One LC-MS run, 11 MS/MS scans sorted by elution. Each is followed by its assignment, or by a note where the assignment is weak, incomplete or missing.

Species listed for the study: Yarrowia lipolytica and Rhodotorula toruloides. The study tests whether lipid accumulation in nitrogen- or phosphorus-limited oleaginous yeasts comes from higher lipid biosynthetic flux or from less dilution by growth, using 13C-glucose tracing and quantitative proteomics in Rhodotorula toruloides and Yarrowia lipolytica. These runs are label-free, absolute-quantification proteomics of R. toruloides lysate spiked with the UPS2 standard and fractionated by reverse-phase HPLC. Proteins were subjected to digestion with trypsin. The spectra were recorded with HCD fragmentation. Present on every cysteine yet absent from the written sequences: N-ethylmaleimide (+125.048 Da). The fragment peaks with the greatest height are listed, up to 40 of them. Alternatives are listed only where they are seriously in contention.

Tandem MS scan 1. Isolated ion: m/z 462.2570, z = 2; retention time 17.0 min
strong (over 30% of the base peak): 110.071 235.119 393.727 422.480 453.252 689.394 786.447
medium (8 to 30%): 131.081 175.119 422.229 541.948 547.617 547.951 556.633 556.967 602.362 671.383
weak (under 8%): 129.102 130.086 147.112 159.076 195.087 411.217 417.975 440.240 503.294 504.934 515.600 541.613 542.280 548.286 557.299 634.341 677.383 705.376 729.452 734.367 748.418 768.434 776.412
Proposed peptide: HPSVQVTR
Reliability: 80%
Peak assignments:
110.07 → immonium H
175.12 → y1
235.12 → b2
393.73 → y7^2
453.25 → prec-18^2
503.29 → y4
602.36 → y5
671.38 → y6-18
689.39 → y6
768.43 → y7-18
786.45 → y7

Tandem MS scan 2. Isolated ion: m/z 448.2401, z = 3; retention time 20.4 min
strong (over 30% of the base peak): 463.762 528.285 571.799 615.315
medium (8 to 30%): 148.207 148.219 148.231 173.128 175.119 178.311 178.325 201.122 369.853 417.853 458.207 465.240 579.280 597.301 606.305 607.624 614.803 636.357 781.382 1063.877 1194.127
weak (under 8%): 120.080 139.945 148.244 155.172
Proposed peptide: LSSEGSVASPPRR
Reliability: 90%
Formula: C55H95N19O20; Mass error: -1.2 ppm
Peak assignments:
173.13 → a2
175.12 → y1
201.12 → b2
463.76 → y9^2
528.29 → y10^2
571.80 → y11^2
606.31 → y12-18^2
615.32 → y12^2

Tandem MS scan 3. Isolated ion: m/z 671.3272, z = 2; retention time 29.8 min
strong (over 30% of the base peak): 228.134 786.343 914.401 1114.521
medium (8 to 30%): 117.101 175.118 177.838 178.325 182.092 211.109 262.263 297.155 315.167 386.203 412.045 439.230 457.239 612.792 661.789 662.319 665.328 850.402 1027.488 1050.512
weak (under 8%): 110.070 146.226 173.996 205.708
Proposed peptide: VQSIQAEM(ox)TYR
Reliability: 95%
Formula: C56H92N16O20S; Mass error: +0.3 ppm
Peak assignments:
175.12 → y1
211.11 → b2-17
228.13 → b2
297.16 → b3-18
315.17 → b3
439.23 → y3
457.24 → internal QSIQ
612.79 → y10-18^2
662.32 → prec-18^2
786.34 → y6
850.40 → y7-64
914.40 → y7
1027.49 → y8
1114.52 → y9

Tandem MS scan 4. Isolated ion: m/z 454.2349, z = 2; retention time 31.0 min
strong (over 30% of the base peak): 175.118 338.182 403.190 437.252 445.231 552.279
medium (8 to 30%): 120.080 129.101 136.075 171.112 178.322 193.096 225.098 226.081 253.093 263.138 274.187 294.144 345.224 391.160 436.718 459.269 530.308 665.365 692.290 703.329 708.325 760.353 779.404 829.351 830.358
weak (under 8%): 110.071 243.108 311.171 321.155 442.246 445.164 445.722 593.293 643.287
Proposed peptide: QNLDVYR
Reliability: 98%
Formula: C39H62N12O13; Mass error: -0.8 ppm
Peak assignments:
136.08 → immonium Y
175.12 → y1
225.10 → b2-18
226.08 → b2-17
243.11 → b2
263.14 → internal VY
321.16 → y2-17
338.18 → y2
437.25 → y3
445.23 → prec-18^2
445.72 → prec-17^2
552.28 → y4
665.37 → y5
779.40 → y6

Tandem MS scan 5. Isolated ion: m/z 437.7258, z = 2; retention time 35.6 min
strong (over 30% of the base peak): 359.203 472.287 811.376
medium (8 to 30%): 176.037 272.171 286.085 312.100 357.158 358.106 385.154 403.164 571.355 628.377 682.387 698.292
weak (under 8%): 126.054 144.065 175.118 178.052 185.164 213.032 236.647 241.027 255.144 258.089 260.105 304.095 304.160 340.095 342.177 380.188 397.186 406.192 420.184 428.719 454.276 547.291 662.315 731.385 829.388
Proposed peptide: M(ox)APSLSPR
Reliability: 65%
Peak assignments:
175.12 → y1
236.65 → y4^2
255.14 → y2-17
272.17 → y2
342.18 → y3-17
359.20 → y3
385.15 → b4-18
403.16 → b4
428.72 → prec-18^2
454.28 → y4-18
472.29 → y4

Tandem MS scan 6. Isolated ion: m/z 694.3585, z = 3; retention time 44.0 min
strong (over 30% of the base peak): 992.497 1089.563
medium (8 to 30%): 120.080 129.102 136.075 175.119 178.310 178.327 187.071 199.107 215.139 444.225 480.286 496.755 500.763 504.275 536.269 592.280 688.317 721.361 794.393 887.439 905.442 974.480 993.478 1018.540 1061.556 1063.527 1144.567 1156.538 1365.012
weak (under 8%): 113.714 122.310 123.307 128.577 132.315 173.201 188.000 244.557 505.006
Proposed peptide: RTASTFGPSLAPTTATTASSR
Reliability: 90%
Formula: C87H145N27O32; Mass error: -0.6 ppm
Peak assignments:
120.08 → immonium F
175.12 → y1
199.11 → internal PT
444.23 → b9-18^2
496.76 → y10^2
500.76 → b10-18^2
721.36 → b7
794.39 → y8
887.44 → b9-18
905.44 → b9
974.48 → y10-18
992.50 → y10
1018.54 → b10
1063.53 → y11
1089.56 → b11

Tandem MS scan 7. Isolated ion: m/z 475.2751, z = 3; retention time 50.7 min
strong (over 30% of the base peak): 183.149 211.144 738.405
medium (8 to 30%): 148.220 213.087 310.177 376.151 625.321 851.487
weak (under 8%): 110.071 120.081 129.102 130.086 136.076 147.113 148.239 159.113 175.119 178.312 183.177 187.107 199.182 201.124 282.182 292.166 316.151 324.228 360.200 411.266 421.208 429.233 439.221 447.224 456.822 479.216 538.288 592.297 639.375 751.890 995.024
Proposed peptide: unassigned

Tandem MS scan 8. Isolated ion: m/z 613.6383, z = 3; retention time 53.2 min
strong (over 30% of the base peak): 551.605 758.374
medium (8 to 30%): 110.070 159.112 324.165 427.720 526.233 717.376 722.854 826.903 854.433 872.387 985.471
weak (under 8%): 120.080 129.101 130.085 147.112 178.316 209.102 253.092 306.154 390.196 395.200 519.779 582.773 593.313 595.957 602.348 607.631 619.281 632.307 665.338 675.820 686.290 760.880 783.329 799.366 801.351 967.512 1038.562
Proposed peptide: not identified

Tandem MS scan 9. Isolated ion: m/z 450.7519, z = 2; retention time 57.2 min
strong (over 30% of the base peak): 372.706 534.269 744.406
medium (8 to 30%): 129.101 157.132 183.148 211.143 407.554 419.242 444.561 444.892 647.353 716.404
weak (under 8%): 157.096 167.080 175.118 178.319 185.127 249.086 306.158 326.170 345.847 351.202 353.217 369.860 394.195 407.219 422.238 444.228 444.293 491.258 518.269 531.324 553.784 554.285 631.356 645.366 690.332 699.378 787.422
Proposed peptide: GVPIDIMR
Reliability: 99%
Formula: C39H69N11O11S; Mass error: -0.7 ppm
Peak assignments:
129.10 → a2
157.10 → b2
175.12 → y1
183.15 → internal PI-28
211.14 → internal PI
306.16 → y2
326.17 → internal PID
372.71 → y6^2
419.24 → y3
422.24 → y7^2
534.27 → y4
647.35 → y5
744.41 → y6

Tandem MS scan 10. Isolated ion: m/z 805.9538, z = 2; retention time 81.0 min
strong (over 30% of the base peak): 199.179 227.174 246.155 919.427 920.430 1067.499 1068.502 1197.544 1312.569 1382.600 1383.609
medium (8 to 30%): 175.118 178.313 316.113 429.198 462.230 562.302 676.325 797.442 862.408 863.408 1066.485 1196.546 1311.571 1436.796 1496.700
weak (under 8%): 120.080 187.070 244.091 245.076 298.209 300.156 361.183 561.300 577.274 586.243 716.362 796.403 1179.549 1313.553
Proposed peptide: not identified
Several fragments fit a peptide of similar m/z: ILADEFGWDVTDAR/2 at m/z 804.39, with y1 175.12, b2 227.17, y2 246.16, y3 361.18, y4 462.23, y5 561.30, y6 676.33, y7 862.41, y8 919.43

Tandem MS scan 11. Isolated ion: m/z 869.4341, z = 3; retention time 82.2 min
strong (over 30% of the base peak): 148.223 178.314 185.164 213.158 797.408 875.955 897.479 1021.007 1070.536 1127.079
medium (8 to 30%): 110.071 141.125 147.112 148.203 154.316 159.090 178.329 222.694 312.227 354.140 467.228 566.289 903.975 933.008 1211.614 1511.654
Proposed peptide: DTHLVFSGLVALGSRPEDSEYWK
Reliability: 60%
Peak assignments:
110.07 → immonium H
147.11 → y1
159.09 → immonium W
354.14 → b3
467.23 → b4
566.29 → b5
797.41 → y21^3
1021.01 → y18^2
1070.54 → y19^2
1127.08 → y20^2